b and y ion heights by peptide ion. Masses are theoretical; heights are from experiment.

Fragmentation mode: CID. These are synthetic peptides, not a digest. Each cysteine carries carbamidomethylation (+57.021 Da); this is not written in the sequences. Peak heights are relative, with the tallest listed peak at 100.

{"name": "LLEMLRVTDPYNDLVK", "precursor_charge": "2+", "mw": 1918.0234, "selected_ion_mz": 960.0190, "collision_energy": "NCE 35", "masses": [359.265, 474.292, 588.335, 716.893, 756.444, 780.890, 782.414, 837.432, 846.935, 848.451, 855.512, 886.966, 1064.526, 1071.587, 1163.594, 1331.703, 1445.746, 1560.773, 1673.857, 1772.925], "heights": [3.0, 1.0, 2.0, 2.0, 3.0, 5.0, 5.0, 4.0, 2.0, 77.0, 3.0, 1.0, 2.0, 100.0, 2.0, 2.0, 2.0, 7.0, 4.0, 5.0], "assignment": ["y3", "y4", "y5", "y12++", "b6", "b13++", "y13++", "b14++", "y14++", "y7", "b7", "b15++", "y9", "b9", "y10", "b11", "b12", "b13", "b14", "b15"]}

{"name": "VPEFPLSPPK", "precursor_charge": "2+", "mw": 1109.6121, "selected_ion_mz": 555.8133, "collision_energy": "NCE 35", "masses": [197.128, 244.166, 319.697, 326.171, 341.218, 428.250, 473.239, 506.279, 541.334, 638.387, 683.376, 770.408, 785.456, 914.498, 1011.551], "heights": [2.0, 1.0, 2.0, 2.0, 9.0, 2.0, 4.0, 100.0, 1.0, 14.0, 1.0, 3.0, 9.0, 10.0, 3.0], "assignment": ["b2", "y2", "y6++", "b3", "y3", "y4", "b4", "y9++", "y5", "y6", "b6", "b7", "y7", "y8", "y9"]}

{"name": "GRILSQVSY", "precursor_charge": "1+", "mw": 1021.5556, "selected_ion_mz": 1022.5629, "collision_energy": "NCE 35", "masses": [327.214, 368.182, 440.298, 496.240, 527.330, 583.272, 655.389, 696.356, 754.457, 809.440, 841.489, 965.541], "heights": [3.0, 2.0, 10.0, 6.0, 11.0, 5.0, 32.0, 4.0, 31.0, 2.0, 100.0, 5.0], "assignment": ["b3", "y3", "b4", "y4", "b5", "y5", "b6", "y6", "b7", "y7", "b8", "y8"]}

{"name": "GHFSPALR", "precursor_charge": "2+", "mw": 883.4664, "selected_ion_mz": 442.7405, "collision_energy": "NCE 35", "masses": [175.119, 195.088, 342.156, 355.685, 414.230, 429.188, 456.293, 543.325, 597.278, 690.393, 710.362], "heights": [3.0, 46.0, 30.0, 2.0, 13.0, 10.0, 16.0, 45.0, 2.0, 100.0, 4.0], "assignment": ["y1", "b2", "b3", "b7++", "y7++", "b4", "y4", "y5", "b6", "y6", "b7"]}

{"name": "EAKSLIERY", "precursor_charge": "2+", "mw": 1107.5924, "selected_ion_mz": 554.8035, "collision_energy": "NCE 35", "masses": [338.182, 454.764, 464.267, 467.225, 490.282, 580.309, 693.393, 780.425], "heights": [25.0, 100.0, 37.5, 37.5, 62.5, 37.5, 37.5, 87.5], "assignment": ["y2", "y7++", "b8++", "y3", "y8++", "y4", "y5", "y6"]}

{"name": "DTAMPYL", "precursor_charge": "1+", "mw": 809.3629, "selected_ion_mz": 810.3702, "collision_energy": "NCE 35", "masses": [295.165, 392.218, 419.159, 516.212, 523.258, 594.296, 679.276], "heights": [4.0, 100.0, 4.0, 3.0, 7.0, 2.0, 11.0], "assignment": ["y2", "y3", "b4", "b5", "y4", "y5", "b6"]}

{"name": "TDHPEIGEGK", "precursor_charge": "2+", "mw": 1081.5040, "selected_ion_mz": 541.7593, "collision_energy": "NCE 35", "masses": [204.134, 217.082, 333.177, 347.164, 354.141, 365.193, 390.198, 433.722, 440.196, 451.194, 468.707, 491.235, 503.282, 580.236, 632.325, 693.320, 729.378, 750.342, 866.437, 879.384, 936.406], "heights": [12.0, 2.0, 1.0, 1.0, 30.0, 4.0, 5.0, 100.0, 2.0, 2.0, 3.0, 4.0, 11.0, 4.0, 5.0, 4.0, 83.0, 2.0, 5.0, 19.0, 4.0], "assignment": ["y2", "b2", "y3", "b6++", "b3", "y7++", "y4", "y8++", "b8++", "b4", "b9++", "y9++", "y5", "b5", "y6", "b6", "y7", "b7", "y8", "b8", "b9"]}

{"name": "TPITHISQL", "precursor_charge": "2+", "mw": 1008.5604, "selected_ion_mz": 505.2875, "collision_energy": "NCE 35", "masses": [199.108, 260.160, 299.171, 312.192, 332.195, 347.193, 375.711, 406.237, 413.239, 439.740, 454.764, 460.277, 550.298, 597.336, 663.382, 698.383, 750.414, 811.467, 878.473, 908.520], "heights": [17.5, 21.3, 2.5, 18.8, 3.8, 31.2, 10.0, 17.5, 16.2, 100.0, 87.5, 21.3, 21.3, 12.5, 75.0, 35.0, 62.5, 40.0, 38.7, 7.5], "assignment": ["b2", "y2", "y5++", "b3", "b6++", "y3", "b7++", "y7++", "b4", "b8++", "y8++", "y4", "b5", "y5", "b6", "y6", "b7", "y7", "b8", "y8"]}

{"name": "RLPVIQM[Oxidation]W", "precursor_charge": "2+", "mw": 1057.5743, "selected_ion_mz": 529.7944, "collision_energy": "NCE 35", "masses": [205.097, 270.192, 352.133, 354.232, 367.245, 427.749, 466.314, 480.191, 579.398, 593.275, 692.344, 707.456, 789.396, 854.492], "heights": [44.7, 28.2, 45.9, 5.9, 2.4, 56.5, 42.4, 100.0, 74.1, 25.9, 38.8, 55.3, 30.6, 57.7], "assignment": ["y1", "b2", "y2", "b6++", "b3", "b7++", "b4", "y3", "b5", "y4", "y5", "b6", "y6", "b7"]}

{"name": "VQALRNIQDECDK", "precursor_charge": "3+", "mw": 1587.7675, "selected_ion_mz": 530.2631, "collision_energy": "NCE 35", "masses": [211.589, 228.134, 299.171, 397.653, 454.195, 462.275, 519.788, 551.213, 589.267, 645.809, 664.325, 666.240, 681.328, 682.399, 745.357, 794.299, 795.484], "heights": [3.0, 10.0, 2.0, 2.0, 2.0, 2.0, 1.0, 2.0, 2.0, 10.0, 6.0, 6.0, 100.0, 13.0, 8.0, 4.0, 2.0], "assignment": ["y3++", "b2", "b3", "y6++", "y7++", "b8++", "b9++", "y4", "y9++", "y10++", "b11++", "y5", "y11++", "b6", "y12++", "y6", "b7"]}